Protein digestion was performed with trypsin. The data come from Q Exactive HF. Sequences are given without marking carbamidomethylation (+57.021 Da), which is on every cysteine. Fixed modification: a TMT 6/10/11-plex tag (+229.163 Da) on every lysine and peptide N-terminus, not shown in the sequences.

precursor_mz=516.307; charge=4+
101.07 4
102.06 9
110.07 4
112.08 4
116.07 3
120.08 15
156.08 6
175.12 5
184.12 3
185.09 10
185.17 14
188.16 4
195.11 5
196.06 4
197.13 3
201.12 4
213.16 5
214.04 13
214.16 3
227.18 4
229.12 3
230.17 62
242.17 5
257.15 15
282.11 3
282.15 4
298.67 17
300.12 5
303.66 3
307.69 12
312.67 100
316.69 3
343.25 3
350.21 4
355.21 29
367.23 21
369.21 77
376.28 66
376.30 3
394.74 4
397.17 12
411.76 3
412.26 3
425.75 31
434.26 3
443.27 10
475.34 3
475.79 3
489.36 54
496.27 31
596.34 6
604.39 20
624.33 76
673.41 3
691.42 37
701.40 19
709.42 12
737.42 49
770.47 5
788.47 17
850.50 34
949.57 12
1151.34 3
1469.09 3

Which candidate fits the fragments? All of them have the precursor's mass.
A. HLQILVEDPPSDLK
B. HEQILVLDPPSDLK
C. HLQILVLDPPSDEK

B; HEQILVLDPPSDLK. A count of matched b and y ions gives 9 for A, 17 for B and 3 for C.

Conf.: 0.99
Matched peaks: b3++ (312.67); b4++ (369.21); b3+ (624.33); y1+ (376.28); whole tag (230.17); y2+ (489.36); b4+ (737.42); y4+ (691.42); b5+ (850.50); b5++ (425.75); b2+ (496.27); b1+ (367.23); y3+ (604.39); y5+ (788.47); internal LV-CO (185.17); b6+ (949.57); a4+ (709.42); internal DPPS (397.17); y6++ (443.27); internal PS (185.09); immonium E (102.06); a3+ (596.34); y5-H2O+ (770.47); internal PP (195.11); internal PSD (300.12); internal LV (213.16); immonium H (110.07); internal LD-CO (201.12); immonium Q (101.07); internal PPS (282.15); internal IL (227.18); y5++ (394.74); internal PSD-H2O (282.11); internal LD (229.12); y4-H2O+ (673.41); y6-H2O++ (434.26); b1++ (184.12); b3-H2O++ (303.66)